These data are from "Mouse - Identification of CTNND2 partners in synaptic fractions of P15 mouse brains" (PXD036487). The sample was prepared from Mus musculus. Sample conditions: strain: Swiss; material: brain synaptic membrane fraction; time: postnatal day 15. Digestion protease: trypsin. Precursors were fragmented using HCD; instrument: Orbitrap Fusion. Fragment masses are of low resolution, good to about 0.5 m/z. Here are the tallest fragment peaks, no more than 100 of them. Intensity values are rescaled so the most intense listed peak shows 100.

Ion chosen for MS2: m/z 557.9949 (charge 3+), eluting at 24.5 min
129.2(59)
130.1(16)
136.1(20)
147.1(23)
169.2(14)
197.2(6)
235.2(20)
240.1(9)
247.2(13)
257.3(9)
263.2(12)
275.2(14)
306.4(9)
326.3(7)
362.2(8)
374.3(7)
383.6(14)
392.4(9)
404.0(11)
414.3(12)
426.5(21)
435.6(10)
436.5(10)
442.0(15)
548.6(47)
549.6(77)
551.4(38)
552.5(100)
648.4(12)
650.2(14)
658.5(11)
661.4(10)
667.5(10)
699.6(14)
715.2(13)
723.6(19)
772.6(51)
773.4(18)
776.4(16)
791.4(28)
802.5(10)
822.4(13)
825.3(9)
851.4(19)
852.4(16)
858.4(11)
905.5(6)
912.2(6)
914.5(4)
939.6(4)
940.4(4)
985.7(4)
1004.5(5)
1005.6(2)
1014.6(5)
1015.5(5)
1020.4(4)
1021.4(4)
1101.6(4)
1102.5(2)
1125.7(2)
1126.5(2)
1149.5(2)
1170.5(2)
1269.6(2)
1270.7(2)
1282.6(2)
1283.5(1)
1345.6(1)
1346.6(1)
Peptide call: KPIAHWHSLVEVKK (99%)
Modifications: none; Theoretical neutral mass: 1670.9620 Da; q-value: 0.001; Protein: Synaptotagmin-6 (Syt6, Q9R0N8); Taxon: Mus musculus; Neutral mass: 1670.963 Da; Residues the ladder does not order: P2-I3, A4-H5, S8-E11
Peak identities: 129.2 y1-H2O+, 147.1 y1+, 257.3 y2-H2O+, 275.2 y2+, 374.3 y3+, 435.6 b7++, 650.2 b11++, 658.5 y11-H2O++, 667.5 y11++, 699.6 b12++, 772.6 y13++, 802.5 y7+, 939.6 y8+, 1125.7 y9+